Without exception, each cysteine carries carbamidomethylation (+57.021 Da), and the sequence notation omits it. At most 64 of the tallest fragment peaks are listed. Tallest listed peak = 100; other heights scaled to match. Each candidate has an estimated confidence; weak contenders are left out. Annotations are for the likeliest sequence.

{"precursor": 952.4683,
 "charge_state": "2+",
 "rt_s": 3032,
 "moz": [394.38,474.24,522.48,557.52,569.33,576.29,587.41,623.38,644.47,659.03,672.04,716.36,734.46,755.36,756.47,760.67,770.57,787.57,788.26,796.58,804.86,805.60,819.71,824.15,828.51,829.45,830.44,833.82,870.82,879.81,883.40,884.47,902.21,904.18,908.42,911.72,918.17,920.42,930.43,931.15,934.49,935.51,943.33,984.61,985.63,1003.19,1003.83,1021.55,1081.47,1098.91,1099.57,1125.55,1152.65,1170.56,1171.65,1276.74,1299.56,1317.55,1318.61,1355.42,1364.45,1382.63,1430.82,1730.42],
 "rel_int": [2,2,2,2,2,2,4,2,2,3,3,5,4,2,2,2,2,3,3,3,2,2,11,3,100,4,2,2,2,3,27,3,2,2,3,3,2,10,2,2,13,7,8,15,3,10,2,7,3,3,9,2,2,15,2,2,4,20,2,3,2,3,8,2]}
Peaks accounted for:
| m/z | ion |
|---|---|
| 522.48 | y4 |
| 623.38 | y5 |
| 883.40 | y7 |
| 984.61 | y8 |
| 1099.57 | y9 |
| 1170.56 | y10 |
| 1317.55 | y11 |
| 1430.82 | y12 |
| 828.51 | y14^2 |
| 587.41 | b5 |
| 734.46 | b6 |
| 920.42 | b8 |
| 1021.55 | b9 |
| 1382.63 | b12 |
| 1081.47 | y9-H2O |
| 1152.65 | y10-H2O |
| 1299.56 | y11-H2O |
| 819.71 | y14-H2O^2 |
| 716.36 | b6-H2O |
| 787.57 | b7-H2O |
| 788.26 | b7-NH3 |
| 884.47 | y7 13C |
| 985.63 | y8 13C |
| 1171.65 | y10 13C |
| 1318.61 | y11 13C |
Assignment: FTPQIFADTPYTSLM[+15.9949]R
Assignment confidence: firm
Modified residues: oxidation on M15 | Formula: C87H130N20O26S | Calculated mass: 1902.9186 Da | Precursor error: +1.8 ppm | Precursor neutral mass: 1902.922 Da | Order not shown by the fragments: F1-T2, P3-Q4, P10-Y11, S13-R16

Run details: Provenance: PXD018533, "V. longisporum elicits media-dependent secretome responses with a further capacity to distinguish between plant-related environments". This one is from Verticillium longisporum. Digestion was done with trypsin. The measurements used LTQ Orbitrap Velos as the mass spectrometer and CID for fragmentation. The fragment scans are low resolution (about ±0.5 m/z).